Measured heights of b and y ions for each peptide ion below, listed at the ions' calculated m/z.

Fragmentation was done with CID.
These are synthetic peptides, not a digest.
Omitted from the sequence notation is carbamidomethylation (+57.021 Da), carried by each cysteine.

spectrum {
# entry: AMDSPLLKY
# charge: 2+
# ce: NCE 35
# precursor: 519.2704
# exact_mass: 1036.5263
m/z;Intensität;Zuordnung
182.081;22;y(1)
203.085;42;b(2)
310.176;67;y(2)
317.202;3;y(5)^2
318.112;20;b(3)
360.718;1;y(6)^2
405.144;27;b(4)
418.232;3;y(7)^2
423.260;18;y(3)
428.733;10;b(8)^2
483.752;20;y(8)^2
502.197;3;b(5)
536.344;4;y(4)
615.281;14;b(6)
633.397;59;y(5)
720.429;52;y(6)
728.365;85;b(7)
835.456;100;y(7)
856.460;68;b(8)
966.496;4;y(8)
}

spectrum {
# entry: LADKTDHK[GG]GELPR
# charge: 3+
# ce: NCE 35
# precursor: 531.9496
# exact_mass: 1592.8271
m/z;Intensität;Zuordnung
175.119;3;y(1)
185.128;9;b(2)
272.172;13;y(2)
286.164;1;y(5)^2
300.155;9;b(3)
385.256;17;y(3)
391.196;7;b(7)^2
407.233;36;y(6)^2
428.250;5;b(4)
475.762;62;y(7)^2
512.265;87;b(8)^2
514.298;22;y(4)
540.775;4;b(9)^2
571.320;80;y(5)
583.799;46;y(9)^2
605.297;13;b(10)^2
644.325;21;b(6)
647.847;49;y(10)^2
661.839;7;b(11)^2
705.360;100;y(11)^2
710.365;6;b(12)^2
740.879;54;y(12)^2
781.384;15;b(7)
813.458;14;y(6)
950.517;5;y(7)
}

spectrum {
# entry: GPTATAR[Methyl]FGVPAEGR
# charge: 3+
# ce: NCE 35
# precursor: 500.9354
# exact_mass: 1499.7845
m/z;Intensität;Zuordnung
155.081;2;b(2)
232.140;6;y(2)
256.129;3;b(3)
265.140;77;y(5)^2
314.674;2;y(6)^2
327.166;3;b(4)
335.188;2;b(7)^2
361.183;5;y(3)
408.722;3;b(8)^2
428.214;4;b(5)
432.220;8;y(4)
437.233;12;b(9)^2
486.767;98;b(10)^2
529.273;100;y(5)
535.293;2;b(11)^2
537.296;14;y(10)^2
570.812;1;b(12)^2
587.820;26;y(11)^2
623.339;15;y(12)^2
628.341;3;y(6)
635.333;3;b(13)^2
669.368;1;b(7)
673.862;28;y(13)^2
685.363;3;y(7)
832.431;2;y(8)
873.458;2;b(9)
972.526;24;b(10)
}

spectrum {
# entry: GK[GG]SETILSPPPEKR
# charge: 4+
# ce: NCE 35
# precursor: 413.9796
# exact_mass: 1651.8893
m/z;Intensität;Zuordnung
216.632;1;y(3)^2
258.624;3;b(4)^2
270.820;3;y(7)^3
300.167;5;b(2)
303.214;6;y(2)
309.148;55;b(5)^2
313.685;2;y(5)^2
346.210;9;y(9)^3
362.211;39;y(6)^2
365.690;33;b(6)^2
379.892;3;y(10)^3
387.199;2;b(3)
405.727;83;y(7)^2
422.232;9;b(7)^2
451.917;4;y(12)^3
462.269;100;y(8)^2
465.748;5;b(8)^2
493.600;1;b(13)^3
514.275;2;b(9)^2
516.241;2;b(4)
518.811;7;y(9)^2
529.309;1;y(4)
532.630;1;y(13)^3
569.335;4;y(10)^2
617.289;13;b(5)
730.373;16;b(6)
}

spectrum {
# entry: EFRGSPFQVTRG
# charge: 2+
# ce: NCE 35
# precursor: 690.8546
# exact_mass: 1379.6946
m/z;Intensität;Zuordnung
333.188;2;y(3)
432.257;3;y(4)
433.219;3;b(3)
475.230;1;b(8)^2
524.764;2;b(9)^2
552.799;3;y(10)^2
560.315;4;y(5)
575.288;1;b(10)^2
577.273;2;b(5)
626.333;100;y(11)^2
653.339;8;b(11)^2
674.326;1;b(6)
804.436;12;y(7)
821.394;3;b(7)
891.468;2;y(8)
948.490;14;y(9)
949.453;8;b(8)
1048.521;3;b(9)
}

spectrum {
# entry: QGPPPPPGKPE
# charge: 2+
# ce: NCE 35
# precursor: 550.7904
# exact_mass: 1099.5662
m/z;Intensität;Zuordnung
245.113;35;y(2)
283.140;3;b(3)
312.671;1;y(6)^2
361.198;10;y(7)^2
373.208;1;y(3)
380.193;3;b(4)
409.724;5;y(8)^2
430.230;2;y(4)
458.250;100;y(9)^2
477.246;9;b(5)
486.761;4;y(10)^2
527.282;8;y(5)
574.298;4;b(6)
624.335;17;y(6)
671.351;11;b(7)
721.388;24;y(7)
818.441;11;y(8)
856.468;9;b(9)
915.493;5;y(9)
}